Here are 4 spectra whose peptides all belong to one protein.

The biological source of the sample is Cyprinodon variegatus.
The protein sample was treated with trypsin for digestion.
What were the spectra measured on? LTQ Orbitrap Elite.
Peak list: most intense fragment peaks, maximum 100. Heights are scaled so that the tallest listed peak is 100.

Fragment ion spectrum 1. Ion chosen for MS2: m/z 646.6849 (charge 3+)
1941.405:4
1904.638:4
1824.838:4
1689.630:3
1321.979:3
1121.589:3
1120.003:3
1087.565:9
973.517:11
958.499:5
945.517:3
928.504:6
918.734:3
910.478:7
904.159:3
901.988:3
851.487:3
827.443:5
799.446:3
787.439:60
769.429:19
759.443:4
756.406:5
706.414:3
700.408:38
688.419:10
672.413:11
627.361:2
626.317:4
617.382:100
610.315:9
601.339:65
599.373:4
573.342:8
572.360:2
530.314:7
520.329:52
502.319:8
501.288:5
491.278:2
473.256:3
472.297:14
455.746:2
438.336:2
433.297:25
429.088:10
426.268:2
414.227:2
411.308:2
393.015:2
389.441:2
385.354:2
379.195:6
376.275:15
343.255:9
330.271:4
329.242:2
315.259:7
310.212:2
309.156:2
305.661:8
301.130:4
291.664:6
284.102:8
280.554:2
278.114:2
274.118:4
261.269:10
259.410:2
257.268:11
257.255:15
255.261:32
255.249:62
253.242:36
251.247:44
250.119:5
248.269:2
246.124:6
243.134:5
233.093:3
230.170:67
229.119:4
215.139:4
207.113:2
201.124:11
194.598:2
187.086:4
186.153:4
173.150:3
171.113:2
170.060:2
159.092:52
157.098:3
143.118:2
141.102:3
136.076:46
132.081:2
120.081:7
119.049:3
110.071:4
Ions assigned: 136.076 Imm-Y | 159.092 Imm-W | 201.124 int. EV-CO | 229.119 int. EV | 230.170 cleaved tag | 246.124 int. SW-CO | 250.119 int. NY-CO | 274.118 int. SW | 278.114 int. NY | 301.130 int. WN | 315.259 a1 | 343.255 b1 | 376.275 y1 | 433.297 y2 | 472.297 b2 | 502.319 y3-H2O | 520.329 y3 | 573.342 a3 | 599.373 y4-H2O | 601.339 b3 | 617.382 y4 | 672.413 a4 | 688.419 y5 | 700.408 b4 | 759.443 a5 | 769.429 b5-H2O | 787.439 b5 | 851.487 y6 | 945.517 a6 | 973.517 b6 | 1087.565 b7
Candidate: (tmt)-IEEVSWNYAPSGK(tmt) [high]

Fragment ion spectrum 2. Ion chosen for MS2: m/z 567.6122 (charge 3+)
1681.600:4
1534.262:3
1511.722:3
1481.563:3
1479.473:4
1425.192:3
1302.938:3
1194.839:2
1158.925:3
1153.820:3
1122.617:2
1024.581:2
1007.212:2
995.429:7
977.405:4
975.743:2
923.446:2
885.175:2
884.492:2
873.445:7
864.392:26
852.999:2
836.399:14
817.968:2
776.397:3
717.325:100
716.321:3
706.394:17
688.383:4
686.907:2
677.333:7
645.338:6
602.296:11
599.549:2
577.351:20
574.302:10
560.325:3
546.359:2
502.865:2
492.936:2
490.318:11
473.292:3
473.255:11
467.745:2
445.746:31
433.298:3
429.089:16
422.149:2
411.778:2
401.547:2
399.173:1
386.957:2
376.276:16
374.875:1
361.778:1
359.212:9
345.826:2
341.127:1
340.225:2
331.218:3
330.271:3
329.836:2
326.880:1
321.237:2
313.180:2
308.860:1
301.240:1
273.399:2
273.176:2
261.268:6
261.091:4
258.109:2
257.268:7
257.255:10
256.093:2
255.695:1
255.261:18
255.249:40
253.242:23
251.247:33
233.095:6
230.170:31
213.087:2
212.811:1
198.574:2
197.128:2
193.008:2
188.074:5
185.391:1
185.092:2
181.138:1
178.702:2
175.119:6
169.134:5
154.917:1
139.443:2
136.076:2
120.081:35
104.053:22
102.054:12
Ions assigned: 102.054 Imm-E | 104.053 Imm-M | 120.081 Imm-F | 230.170 cleaved tag | 233.095 int. ME-CO | 261.091 int. ME | 331.218 a1 | 359.212 b1 | 376.276 y1 | 473.255 b2 | 473.292 y2-NH3 | 490.318 y2 | 560.325 y3-NH3 | 574.302 a3 | 577.351 y3 | 602.296 b3 | 688.383 y4-H2O | 706.394 y4 | 717.325 b4 | 836.399 a5 | 864.392 b5 | 995.429 b6
Candidate: (tmt)-ENEDFMESNK(tmt) [high]

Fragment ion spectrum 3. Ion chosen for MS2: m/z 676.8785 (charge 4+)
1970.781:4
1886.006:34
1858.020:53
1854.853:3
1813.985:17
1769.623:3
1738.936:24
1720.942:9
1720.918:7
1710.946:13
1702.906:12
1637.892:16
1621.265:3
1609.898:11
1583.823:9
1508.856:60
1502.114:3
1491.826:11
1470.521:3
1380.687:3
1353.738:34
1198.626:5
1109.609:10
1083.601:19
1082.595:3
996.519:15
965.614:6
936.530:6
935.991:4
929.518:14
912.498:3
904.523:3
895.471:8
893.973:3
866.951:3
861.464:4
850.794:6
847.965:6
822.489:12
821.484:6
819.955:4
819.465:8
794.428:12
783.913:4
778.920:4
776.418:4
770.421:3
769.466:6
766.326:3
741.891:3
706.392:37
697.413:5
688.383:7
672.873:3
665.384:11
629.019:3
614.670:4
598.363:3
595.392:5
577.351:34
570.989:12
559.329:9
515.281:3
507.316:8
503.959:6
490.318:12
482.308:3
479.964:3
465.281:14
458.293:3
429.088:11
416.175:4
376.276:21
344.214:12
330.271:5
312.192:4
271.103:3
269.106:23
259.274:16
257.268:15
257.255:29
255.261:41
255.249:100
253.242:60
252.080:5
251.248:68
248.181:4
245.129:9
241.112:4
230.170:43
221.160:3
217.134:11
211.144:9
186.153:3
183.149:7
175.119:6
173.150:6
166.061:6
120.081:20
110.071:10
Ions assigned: 120.081 Imm-F | 230.170 cleaved tag | 344.214 b1 | 376.276 y1 | 465.281 b8(3+) | 490.318 y2 | 577.351 y3 | 688.383 y4-H2O | 697.413 b8(2+) | 706.392 y4 | 819.465 y5 | 861.464 b11-NH3(2+) | 904.523 b6-NH3 | 912.498 int. PNLK(tmt)DD | 1491.826 b9-NH3 | 1508.856 b9 | 1609.898 a10 | 1637.892 b10 | 1710.946 a11 | 1720.942 b11-H2O | 1738.936 b11 | 1858.020 a12 | 1886.006 b12
Candidate: (tmt)-NPRPNLK(tmt)DDETFIESNK(tmt) [high]

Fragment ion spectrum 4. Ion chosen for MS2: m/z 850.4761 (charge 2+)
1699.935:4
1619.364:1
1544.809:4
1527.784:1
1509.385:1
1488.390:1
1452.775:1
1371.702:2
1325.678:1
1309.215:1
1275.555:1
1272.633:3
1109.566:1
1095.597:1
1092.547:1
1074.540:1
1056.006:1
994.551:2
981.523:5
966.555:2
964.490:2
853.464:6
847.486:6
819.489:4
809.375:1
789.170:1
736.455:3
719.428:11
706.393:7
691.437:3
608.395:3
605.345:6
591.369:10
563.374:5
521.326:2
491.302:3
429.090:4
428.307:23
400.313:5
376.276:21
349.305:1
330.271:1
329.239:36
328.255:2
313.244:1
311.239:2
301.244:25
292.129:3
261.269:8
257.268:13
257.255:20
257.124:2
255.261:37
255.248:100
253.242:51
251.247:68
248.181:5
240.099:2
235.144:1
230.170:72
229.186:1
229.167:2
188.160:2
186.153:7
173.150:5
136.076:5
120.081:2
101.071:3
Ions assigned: 101.071 Imm-Q | 120.081 Imm-F | 136.076 Imm-Y | 230.170 cleaved tag | 301.244 a1 | 329.239 b1 | 376.276 y1 | 400.313 a2 | 428.307 b2 | 491.302 y2 | 563.374 a3 | 591.369 b3 | 605.345 y3 | 691.437 a4 | 706.393 y4 | 719.428 b4 | 819.489 a5 | 847.486 b5 | 853.464 y5 | 964.490 y6-NH3 | 966.555 a6 | 981.523 y6 | 994.551 b6 | 1092.547 y7-NH3 | 1095.597 b7 | 1272.633 y8 | 1371.702 y9 | 1699.935 precursor
Candidate: (tmt)-VVYQQFTNDK(tmt) [high]

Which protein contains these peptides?
ferroxidase (A0A3Q2CWC1).

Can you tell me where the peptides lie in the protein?
IEEVSWNYAPSGK (28-40), ENEDFMESNK (251-260), VVYQQFTNDK (784-793), NPRPNLKDDETFIESNK (944-960).

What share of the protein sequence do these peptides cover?
5% coverage, from 50 of 1071 residues.